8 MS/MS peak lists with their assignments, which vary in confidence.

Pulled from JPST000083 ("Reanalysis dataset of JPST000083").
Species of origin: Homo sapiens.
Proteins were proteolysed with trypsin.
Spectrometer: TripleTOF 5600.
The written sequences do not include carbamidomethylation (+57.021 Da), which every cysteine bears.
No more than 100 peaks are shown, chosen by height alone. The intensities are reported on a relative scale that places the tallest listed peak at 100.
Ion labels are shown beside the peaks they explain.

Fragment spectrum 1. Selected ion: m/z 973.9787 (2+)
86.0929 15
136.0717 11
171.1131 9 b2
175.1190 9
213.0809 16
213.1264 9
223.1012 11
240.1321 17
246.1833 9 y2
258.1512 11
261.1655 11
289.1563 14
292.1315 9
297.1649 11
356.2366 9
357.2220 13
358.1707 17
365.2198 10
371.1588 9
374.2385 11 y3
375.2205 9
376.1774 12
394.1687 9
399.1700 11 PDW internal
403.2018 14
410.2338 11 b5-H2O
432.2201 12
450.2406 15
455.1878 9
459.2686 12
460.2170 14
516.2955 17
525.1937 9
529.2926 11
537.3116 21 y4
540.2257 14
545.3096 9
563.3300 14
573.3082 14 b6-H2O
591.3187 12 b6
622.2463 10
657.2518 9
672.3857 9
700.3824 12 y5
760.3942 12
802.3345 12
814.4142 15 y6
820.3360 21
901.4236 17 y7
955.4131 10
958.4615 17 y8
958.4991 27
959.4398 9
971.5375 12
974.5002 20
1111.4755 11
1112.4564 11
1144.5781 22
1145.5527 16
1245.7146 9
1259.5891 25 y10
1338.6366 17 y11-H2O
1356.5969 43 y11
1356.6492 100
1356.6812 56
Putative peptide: LGLGSYPDWGSNYYQVK
Estimated confidence: 99%
Other possibilities: none close
Calculated mass: 1945.9210 Da
Organism: Homo sapiens

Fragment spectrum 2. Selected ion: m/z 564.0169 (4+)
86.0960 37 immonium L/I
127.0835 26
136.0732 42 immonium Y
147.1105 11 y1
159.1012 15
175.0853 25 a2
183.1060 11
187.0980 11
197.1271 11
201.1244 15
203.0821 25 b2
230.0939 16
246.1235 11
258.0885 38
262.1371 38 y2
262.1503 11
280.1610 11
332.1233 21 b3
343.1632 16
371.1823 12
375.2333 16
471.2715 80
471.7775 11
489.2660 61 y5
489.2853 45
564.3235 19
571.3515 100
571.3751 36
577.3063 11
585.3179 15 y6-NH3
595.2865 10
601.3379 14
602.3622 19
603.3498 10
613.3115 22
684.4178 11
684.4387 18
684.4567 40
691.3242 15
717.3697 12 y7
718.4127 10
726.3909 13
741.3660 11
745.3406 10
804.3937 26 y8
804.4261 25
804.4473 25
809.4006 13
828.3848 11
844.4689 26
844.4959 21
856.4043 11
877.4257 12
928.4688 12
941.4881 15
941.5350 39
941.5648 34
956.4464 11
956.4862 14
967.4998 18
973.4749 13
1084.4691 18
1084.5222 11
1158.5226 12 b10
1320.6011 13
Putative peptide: AMEVDERPTEQYSDIGGLDK
Estimated confidence: 90%
Other possibilities: none close
Calculated mass: 2252.0267 Da
Organism: Homo sapiens

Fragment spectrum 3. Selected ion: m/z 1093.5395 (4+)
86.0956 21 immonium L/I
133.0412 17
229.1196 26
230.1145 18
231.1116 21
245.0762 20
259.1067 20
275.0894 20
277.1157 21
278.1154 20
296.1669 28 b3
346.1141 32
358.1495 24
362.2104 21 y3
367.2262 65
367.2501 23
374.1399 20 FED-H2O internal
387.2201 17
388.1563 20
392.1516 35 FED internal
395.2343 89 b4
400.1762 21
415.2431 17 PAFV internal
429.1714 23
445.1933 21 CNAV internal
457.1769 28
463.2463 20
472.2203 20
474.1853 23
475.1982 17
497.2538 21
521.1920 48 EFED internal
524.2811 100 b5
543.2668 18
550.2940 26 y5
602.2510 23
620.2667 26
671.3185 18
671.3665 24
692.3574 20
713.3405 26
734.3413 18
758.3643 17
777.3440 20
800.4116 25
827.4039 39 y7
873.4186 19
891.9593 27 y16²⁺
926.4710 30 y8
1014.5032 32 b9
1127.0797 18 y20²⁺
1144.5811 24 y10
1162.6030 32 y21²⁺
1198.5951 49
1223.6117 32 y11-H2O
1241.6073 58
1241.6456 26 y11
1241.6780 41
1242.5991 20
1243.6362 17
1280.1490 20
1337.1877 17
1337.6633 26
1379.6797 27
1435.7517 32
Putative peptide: [-17.0265]-QALVEFEDVLGACNAVNYAADNQIYIAGHPAFVNYSTSQK
Estimated confidence: 90%
Other possibilities: none close
Calculated mass: 4370.0590 Da
Organism: Homo sapiens

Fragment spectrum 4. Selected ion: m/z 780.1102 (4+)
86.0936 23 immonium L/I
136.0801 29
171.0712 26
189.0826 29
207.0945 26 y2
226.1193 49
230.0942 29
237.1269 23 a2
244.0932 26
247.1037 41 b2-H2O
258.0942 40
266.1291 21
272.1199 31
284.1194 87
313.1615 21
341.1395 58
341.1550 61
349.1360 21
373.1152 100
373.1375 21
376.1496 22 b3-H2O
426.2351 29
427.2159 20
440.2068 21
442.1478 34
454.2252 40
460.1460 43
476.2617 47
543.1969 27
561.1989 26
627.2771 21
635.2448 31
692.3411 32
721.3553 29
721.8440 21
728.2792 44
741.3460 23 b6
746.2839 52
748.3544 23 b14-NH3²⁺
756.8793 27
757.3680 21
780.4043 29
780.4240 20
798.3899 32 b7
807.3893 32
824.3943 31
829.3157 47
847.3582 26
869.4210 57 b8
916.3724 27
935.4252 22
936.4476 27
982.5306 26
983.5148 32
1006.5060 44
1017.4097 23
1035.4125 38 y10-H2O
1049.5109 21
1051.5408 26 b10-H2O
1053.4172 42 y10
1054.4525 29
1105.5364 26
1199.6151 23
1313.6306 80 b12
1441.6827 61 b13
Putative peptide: YTELPHGAISEDQAVGPADIPCDSTGQTST
Estimated confidence: 60%
Other possibilities: none close

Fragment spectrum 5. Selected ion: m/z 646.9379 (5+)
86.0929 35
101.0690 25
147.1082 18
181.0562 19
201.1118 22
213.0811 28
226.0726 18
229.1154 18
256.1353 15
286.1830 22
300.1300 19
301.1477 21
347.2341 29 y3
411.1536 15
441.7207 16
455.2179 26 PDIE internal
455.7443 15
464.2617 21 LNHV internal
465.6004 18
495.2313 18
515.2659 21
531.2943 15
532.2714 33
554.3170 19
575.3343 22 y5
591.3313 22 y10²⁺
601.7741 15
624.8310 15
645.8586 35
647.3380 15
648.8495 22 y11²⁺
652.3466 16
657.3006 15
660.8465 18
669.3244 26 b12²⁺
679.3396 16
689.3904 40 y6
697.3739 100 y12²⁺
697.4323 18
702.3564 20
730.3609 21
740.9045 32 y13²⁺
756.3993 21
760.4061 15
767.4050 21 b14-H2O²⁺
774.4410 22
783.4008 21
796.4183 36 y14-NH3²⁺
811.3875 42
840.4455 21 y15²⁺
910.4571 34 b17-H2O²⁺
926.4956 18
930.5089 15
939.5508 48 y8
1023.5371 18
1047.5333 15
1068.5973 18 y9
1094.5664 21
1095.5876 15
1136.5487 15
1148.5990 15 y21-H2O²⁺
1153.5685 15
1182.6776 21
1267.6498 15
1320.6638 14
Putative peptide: ENPDSFLNHVLALTAQSPDIEHLNEVSLK
Estimated confidence: 90%
Other possibilities: none close
Calculated mass: 3229.6255 Da
Organism: Homo sapiens

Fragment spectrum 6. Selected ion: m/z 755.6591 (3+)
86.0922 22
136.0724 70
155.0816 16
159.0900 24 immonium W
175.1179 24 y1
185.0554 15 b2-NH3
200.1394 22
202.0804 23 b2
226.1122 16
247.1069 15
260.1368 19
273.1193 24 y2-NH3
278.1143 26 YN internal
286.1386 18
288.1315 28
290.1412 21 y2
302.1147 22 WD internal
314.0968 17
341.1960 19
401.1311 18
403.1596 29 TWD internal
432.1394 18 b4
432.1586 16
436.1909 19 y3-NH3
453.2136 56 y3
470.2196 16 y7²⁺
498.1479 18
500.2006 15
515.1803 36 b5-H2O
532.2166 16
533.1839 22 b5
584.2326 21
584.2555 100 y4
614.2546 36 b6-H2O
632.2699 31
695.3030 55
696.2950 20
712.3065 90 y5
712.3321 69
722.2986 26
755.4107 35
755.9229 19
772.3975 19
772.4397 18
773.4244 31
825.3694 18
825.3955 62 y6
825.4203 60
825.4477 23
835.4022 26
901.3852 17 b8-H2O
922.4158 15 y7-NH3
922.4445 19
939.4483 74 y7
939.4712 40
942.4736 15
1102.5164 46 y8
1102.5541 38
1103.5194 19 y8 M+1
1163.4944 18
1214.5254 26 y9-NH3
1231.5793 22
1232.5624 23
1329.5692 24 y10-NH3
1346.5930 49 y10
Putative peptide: NSDDTVTWDEYNIQMYDR
Estimated confidence: 99%
Other possibilities: none close
Calculated mass: 2263.9328 Da
Organism: Homo sapiens

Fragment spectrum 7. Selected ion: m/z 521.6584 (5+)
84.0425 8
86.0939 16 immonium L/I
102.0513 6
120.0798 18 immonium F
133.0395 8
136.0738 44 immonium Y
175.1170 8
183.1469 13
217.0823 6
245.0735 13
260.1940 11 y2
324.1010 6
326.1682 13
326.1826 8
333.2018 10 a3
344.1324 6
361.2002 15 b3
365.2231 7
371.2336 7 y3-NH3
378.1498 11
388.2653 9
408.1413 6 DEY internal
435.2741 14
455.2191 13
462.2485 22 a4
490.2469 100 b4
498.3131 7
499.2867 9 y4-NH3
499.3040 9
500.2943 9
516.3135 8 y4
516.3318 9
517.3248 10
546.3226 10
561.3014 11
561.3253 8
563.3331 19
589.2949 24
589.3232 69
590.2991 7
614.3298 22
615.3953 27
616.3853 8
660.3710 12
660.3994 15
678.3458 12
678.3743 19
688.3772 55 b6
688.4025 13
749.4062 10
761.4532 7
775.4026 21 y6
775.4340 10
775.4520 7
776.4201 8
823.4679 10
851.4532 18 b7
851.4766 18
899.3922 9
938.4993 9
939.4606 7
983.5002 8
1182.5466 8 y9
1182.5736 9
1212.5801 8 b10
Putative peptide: RGFEVVYMTEPIDEYCVQQLK
Estimated confidence: 90%
Other possibilities: none close
Calculated mass: 2603.2400 Da
Organism: Homo sapiens

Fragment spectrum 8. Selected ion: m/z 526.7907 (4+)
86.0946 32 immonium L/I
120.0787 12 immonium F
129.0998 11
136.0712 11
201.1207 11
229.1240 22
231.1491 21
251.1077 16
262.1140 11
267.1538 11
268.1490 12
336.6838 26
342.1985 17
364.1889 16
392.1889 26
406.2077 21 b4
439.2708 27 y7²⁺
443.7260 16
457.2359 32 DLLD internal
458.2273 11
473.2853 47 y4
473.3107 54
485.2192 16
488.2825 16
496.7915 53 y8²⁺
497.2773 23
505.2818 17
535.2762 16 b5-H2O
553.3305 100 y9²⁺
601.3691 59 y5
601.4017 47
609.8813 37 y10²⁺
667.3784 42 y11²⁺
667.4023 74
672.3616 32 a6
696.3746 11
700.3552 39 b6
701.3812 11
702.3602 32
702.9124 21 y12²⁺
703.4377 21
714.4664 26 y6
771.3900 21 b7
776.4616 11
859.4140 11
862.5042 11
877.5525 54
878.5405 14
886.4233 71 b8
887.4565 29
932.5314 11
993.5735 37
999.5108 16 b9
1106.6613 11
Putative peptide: GGYKFFADLLDYIKALNR
Estimated confidence: 99%
Other possibilities: none close
Calculated mass: 2103.1153 Da
Organism: Homo sapiens